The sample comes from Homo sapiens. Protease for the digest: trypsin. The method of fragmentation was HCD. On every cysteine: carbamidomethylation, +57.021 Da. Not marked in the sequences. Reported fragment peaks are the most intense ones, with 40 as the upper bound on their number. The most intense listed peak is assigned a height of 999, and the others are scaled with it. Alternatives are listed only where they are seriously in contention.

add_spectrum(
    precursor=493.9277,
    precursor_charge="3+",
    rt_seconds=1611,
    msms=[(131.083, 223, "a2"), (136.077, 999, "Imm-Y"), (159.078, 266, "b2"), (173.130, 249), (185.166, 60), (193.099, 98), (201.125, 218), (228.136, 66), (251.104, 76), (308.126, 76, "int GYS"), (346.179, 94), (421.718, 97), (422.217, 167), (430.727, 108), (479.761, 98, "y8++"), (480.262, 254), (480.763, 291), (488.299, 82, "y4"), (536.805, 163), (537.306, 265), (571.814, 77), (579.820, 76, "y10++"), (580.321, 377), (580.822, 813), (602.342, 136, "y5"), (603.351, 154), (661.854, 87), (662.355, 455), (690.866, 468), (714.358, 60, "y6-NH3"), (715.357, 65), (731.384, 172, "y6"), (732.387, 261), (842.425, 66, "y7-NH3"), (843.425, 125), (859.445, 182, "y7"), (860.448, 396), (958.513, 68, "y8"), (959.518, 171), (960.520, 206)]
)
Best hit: TGYSLVQENGQRK (0.99)
Mods: none
Mass error: +9.1 ppm
Share of listed intensity explained: 30%
From protein: APOBEC1 complementation factor (A1CF, Q9NQ94)